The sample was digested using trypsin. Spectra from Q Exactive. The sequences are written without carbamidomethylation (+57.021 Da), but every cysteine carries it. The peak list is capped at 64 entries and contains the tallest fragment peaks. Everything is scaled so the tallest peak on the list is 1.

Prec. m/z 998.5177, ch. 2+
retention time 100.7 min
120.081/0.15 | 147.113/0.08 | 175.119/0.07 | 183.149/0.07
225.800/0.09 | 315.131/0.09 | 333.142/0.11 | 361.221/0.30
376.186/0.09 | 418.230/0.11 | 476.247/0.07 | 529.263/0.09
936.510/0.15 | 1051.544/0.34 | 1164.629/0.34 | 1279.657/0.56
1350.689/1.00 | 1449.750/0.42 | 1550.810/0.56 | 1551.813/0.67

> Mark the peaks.
y1 +R (175.119), y3 +SV (361.221), y4 +D (476.247), y8 (936.510), y9 +D (1051.544), y10 +I (1164.629), y11 +D (1279.657), y12 +A (1350.689), y13 +V (1449.750), y14 +T (1550.810), b4 (333.142), b4-H2O (315.131), b6-H2O (529.263), IDF internal (376.186), F immonium (120.081), y14+i (1551.813)

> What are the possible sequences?
SSTGITVADIDFSLIDSVR - 99%

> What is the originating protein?
CN hydrolase domain-containing protein (LOC101252881, A0A3Q7GMP4), residues 273 to 291.

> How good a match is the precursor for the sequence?
The error is +2.4 ppm relative to the theoretical m/z of 998.5153.

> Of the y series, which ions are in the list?
y1, y3, y4, y8, y9, y10, y11, y12, y13 and y14.